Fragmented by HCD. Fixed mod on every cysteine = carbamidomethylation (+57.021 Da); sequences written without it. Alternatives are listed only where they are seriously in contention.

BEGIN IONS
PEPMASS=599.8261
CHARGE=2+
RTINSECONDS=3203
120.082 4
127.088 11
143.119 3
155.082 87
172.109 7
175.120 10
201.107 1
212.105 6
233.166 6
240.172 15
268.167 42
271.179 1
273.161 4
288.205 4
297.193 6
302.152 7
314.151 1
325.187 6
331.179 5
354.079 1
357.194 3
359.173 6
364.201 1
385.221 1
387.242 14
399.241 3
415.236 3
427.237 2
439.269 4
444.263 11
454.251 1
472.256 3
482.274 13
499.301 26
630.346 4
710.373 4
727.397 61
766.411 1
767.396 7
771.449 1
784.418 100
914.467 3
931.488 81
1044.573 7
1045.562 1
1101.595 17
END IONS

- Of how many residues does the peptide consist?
  Residues: 11.

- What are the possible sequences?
    PGIFGPMPNLR (99%)

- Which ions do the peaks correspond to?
  Imm-F	120.082
a_2	127.088
b_2	155.082
y_1	175.120
internal PN	212.105
a_3	240.172
b_3	268.167
y_2-NH3	271.179
y_2	288.205
internal FGP	302.152
internal PNL	325.187
y_6++	364.201
y_3-NH3	385.221
a_4	387.242
b_4	415.236
a_5	444.263
b_5-H2O	454.251
b_5	472.256
y_4-NH3	482.274
y_4	499.301
y_5	630.346
y_6-NH3	710.373
y_6	727.397
y_7-NH3	767.396
y_7	784.418
y_8-NH3	914.467
y_8	931.488
y_9	1044.573
y_10	1101.595

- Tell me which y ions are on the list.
  y1, y2, y4, y5, y6, y7, y8, y9 and y10.